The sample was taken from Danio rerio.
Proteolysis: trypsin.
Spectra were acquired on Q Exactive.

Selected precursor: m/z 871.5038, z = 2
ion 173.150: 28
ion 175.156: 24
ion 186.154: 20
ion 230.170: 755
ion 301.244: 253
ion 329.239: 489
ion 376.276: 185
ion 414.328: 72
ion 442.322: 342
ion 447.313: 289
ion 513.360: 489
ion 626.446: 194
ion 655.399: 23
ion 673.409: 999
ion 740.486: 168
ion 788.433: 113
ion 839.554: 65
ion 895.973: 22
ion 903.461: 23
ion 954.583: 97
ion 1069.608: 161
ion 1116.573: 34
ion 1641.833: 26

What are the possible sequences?
(+229.16)-VIAINVDDPEAK(+229.16)
Match confidence: 99%
Close rivals: none close

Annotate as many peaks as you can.
ion	m/z
y(1)	376.276
y(2)	447.313
y(4)	673.409
y(5)	788.433
y(6)	903.461
y(8)	1116.573
b(1)	329.239
b(2)	442.322
b(3)	513.360
b(4)	626.446
b(5)	740.486
b(6)	839.554
b(7)	954.583
b(8)	1069.608
y(4)-H2O	655.399
a(1)	301.244
a(2)	414.328
cleaved tag	230.170

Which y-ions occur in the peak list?
y1, y2, y4, y5, y6 and y8.

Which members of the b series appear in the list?
b1, b2, b3, b4, b5, b6, b7 and b8.

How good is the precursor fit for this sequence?
Compared with the calculated m/z (871.5086), the error amounts to -5.6 ppm.